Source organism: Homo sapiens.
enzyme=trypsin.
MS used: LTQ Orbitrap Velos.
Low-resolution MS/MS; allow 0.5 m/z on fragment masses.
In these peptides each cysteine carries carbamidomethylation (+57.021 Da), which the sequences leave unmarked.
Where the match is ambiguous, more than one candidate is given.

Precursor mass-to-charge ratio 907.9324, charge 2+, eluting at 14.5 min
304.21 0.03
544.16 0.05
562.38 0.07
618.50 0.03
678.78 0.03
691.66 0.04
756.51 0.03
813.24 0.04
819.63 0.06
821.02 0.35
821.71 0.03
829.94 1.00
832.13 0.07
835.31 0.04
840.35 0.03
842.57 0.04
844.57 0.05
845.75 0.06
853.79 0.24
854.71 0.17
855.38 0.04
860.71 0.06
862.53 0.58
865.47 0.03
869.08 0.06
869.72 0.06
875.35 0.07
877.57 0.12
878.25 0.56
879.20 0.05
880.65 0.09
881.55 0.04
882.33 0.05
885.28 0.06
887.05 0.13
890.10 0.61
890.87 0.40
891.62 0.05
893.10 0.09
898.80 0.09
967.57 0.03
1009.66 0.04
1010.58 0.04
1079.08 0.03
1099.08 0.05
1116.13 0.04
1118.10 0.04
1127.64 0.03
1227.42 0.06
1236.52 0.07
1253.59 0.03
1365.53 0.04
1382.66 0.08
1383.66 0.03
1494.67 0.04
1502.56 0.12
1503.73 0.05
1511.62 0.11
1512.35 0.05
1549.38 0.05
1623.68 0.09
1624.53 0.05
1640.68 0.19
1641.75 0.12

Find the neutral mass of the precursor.
1813.850 Da = 2 × (m/z − 1.00728).

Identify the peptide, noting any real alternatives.
RRPCEQISPEEEER
Assignment confidence: very high, 99%
Competing matches: none found

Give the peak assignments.
304.21 y2; 875.35 y7; 1502.56 y12; 829.94 y13(2+); 1253.59 b10; 1382.66 b11; 1511.62 b12; 1640.68 b13; 544.16 y4-H2O; 1227.42 y10-H2O; 1236.52 b10-NH3; 1365.53 b11-NH3; 1494.67 b12-NH3; 1623.68 b13-NH3; 821.02 b13(2+) or y13-H2O(2+); 898.80 p-H2O(2+); 1383.66 b11 M+1; 1503.73 y12 M+1; 1624.53 b13-NH3 M+1; 1641.75 b13 M+1